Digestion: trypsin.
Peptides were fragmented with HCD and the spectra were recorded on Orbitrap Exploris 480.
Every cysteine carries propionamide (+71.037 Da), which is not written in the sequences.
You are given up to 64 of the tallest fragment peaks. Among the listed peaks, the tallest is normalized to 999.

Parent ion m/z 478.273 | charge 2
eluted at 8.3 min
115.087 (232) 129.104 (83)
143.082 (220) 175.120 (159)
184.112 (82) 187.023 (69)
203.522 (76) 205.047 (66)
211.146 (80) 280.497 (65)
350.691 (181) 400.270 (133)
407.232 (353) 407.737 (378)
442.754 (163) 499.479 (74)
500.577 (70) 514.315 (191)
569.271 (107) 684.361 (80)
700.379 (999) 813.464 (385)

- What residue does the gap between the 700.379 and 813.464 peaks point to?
  Spacing 113.085 -> leucine or isoleucine (L/I), residue mass 113.084.

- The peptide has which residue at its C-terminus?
  Residue: arginine (R).

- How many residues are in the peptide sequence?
  9 amino acid residues.

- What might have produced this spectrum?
  AALGENPKR
Certainty: 0.99

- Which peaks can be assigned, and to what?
  175.120,y1
400.270,y3
514.315,y4
700.379,y6
350.691,y6(2+)
813.464,y7
407.232,y7(2+)
442.754,y8(2+)
143.082,b2
115.087,a2

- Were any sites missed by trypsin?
  It contains 1, located after K8.

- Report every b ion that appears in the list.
  b2.

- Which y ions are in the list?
  y1, y3, y4, y6, y7 and y8.